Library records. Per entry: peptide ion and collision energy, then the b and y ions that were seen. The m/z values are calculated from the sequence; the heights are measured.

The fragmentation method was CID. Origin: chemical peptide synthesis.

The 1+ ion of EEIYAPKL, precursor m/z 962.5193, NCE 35
357.250 100 y3
372.177 4 b3
428.287 14 y4
535.240 5 b4
591.350 27 y5
606.277 19 b5
703.330 4 b6
704.434 22 y6
831.425 6 b7
833.477 14 y7

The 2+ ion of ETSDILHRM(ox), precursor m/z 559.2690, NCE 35
166.053 10 y1
231.098 5 b2
286.652 3 y4^2
322.154 46 y2
343.194 23 y5^2
400.708 13 y6^2
433.157 15 b4
444.224 41 y7^2
459.213 100 y3
476.746 33 b8^2
494.748 51 y8^2
546.241 23 b5
572.297 82 y4
659.325 8 b6
685.381 36 y5
796.384 23 b7
800.408 8 y6
887.440 15 y7
952.485 21 b8

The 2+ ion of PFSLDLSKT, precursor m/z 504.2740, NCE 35
245.128 22 b2
248.160 5 y2
282.155 1 y5^2
332.160 10 b3
335.193 6 y3
382.213 3 y7^2
444.745 14 b8^2
445.245 19 b4
448.277 23 y4
455.748 5 y8^2
560.271 27 b5
563.304 15 y5
673.356 13 b6
676.388 9 y6
760.388 24 b7
763.420 100 y7
888.483 24 b8
910.488 18 y8

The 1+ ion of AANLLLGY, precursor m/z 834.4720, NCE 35
257.124 2 b3
370.208 8 b4
465.271 6 y4
483.293 45 b5
578.355 7 y5
596.377 100 b6
653.398 49 b7
692.398 3 y6
763.435 2 y7

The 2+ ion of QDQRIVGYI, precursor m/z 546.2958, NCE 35
244.093 12 b2
295.165 8 y2
321.172 5 b5^2
352.187 8 y3
360.724 2 y6^2
370.706 5 b6^2
399.217 15 b7^2
424.753 3 y7^2
451.255 8 y4
480.749 94 b8^2
482.267 6 y8^2
528.253 100 b4
641.337 8 b5
720.440 3 y6
740.405 17 b6
797.426 8 b7
848.499 5 y7
960.490 9 b8

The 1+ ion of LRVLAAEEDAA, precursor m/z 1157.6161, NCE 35
624.419 2 b6
753.462 11 b7
882.504 10 b8
997.531 100 b9
1068.568 6 b10

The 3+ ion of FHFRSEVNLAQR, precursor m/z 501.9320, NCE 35
285.135 20 b2
303.178 2 y2
374.215 12 y3
402.693 6 b6^2
432.203 2 b3
452.227 8 b7^2
487.299 8 y4
509.249 6 b8^2
536.797 4 y9^2
565.791 6 b9^2
601.342 18 y5
610.331 100 y10^2
678.860 6 y11^2
700.410 2 y6
804.379 2 b6
903.447 2 b7

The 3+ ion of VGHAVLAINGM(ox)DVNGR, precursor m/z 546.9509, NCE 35
175.119 4 y1
232.140 17 y2
324.695 9 b7^2
346.183 65 y3
354.161 22 y6^2
365.193 9 b4
381.237 43 b8^2
382.671 39 y7^2
438.259 39 b9^2
439.693 100 y8^2
445.252 35 y4
464.262 17 b5
466.769 22 b10^2
496.235 57 y9^2
531.753 48 y10^2
560.279 65 y5
577.346 22 b6
588.296 13 y11^2
597.800 22 b12^2
637.830 4 y12^2
647.335 39 b13^2
648.383 70 b7
673.348 9 y13^2
704.356 30 b14^2
707.314 22 y6
732.867 30 b15^2
761.467 61 b8
764.336 43 y7
875.510 26 b9
878.378 35 y8
932.531 4 b10